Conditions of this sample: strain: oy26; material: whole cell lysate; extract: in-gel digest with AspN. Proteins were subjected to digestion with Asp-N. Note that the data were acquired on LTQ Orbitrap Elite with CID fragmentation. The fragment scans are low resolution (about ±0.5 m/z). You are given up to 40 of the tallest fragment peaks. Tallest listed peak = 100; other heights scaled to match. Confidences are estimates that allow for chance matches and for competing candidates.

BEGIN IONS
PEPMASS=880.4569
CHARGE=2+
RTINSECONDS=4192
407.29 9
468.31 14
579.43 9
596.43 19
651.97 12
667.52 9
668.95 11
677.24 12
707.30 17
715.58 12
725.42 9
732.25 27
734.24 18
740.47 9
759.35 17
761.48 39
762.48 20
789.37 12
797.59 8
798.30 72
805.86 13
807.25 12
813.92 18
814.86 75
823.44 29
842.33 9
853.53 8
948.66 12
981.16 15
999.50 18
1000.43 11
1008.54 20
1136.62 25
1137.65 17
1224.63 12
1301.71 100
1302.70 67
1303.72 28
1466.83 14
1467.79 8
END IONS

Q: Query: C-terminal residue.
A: Phenylalanine, symbol F.

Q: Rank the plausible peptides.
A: DQSKPWEQPKELKF
Match probability: 99%
Other possibilities: none

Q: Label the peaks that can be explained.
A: 407.29 y3, 715.58 y11++, 725.42 b6-NH3, 761.48 y6, 762.48 y6 13C, 798.30 b13++, 813.92 y13-H2O++, 823.44 y13++, 999.50 b8, 1000.43 b8 13C, 1224.63 b10, 1301.71 y10, 1302.70 y10 13C, 1466.83 b12, 1467.79 b12 13C

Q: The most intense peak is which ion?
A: The peak at m/z 1301.71 comes from y10, that is, the last 10 residues (PWEQPKELKF), charge 1+.

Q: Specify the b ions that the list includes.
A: b8, b10, b12 and b13.

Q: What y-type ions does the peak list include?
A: y3, y6, y10, y11 and y13.